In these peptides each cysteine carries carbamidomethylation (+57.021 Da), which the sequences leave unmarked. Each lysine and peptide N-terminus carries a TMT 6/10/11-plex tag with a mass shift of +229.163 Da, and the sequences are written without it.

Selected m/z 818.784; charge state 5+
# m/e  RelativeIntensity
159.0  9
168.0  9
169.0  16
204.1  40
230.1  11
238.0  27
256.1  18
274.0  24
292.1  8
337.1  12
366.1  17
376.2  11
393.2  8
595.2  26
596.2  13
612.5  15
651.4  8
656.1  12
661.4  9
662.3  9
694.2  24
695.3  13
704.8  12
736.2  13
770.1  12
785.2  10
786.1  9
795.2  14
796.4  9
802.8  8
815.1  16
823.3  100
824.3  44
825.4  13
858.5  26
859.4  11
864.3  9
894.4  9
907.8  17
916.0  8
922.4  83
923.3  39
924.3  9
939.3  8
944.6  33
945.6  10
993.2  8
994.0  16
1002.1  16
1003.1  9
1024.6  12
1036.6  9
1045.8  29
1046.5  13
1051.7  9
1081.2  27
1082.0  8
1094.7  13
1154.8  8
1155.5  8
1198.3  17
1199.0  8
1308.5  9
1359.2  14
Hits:
- YSDVEVPASVTGYSFASDGDSGTCSPLRHS[Phospho]FQK	90%
- YSDVEVPASVTGYSFASDGDSGTCS[Phospho]PLRHSFQK	10%
Formula: C169[13C]8H268N43[15N]2O62PS
Theoretical neutral mass: 4088.8869 Da
Matched intensity: 47%
Taxon: Homo sapiens
Neutral mass: 4088.884 Da
Interpreted peaks, assuming the first:
376.2: y1
393.2: b1
595.2: b3
596.2: b3+i
651.4: y3
661.4: y8²⁺
694.2: b4
695.3: b4+i
704.8: y9²⁺
802.8: y19³⁺
823.3: b5
824.3: b5+i
858.5: y13-H3PO4²⁺
894.4: a6
916.0: y14-H3PO4²⁺
922.4: b6
923.3: b6+i
944.6: y15-H3PO4²⁺
1002.1: y16-H3PO4²⁺
1094.7: y17²⁺
1198.3: y20-H3PO4²⁺ or y31-H2O³⁺

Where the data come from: The sample under study is from Homo sapiens. Sample conditions: material: liver biopsy; clinical group: chronic hepatitis C virus infection; treatment: before and after direct-acting antiviral therapy mixed in TMT plex. The instrument in this experiment was Orbitrap Fusion. Low-resolution MS/MS; allow 0.5 m/z on fragment masses.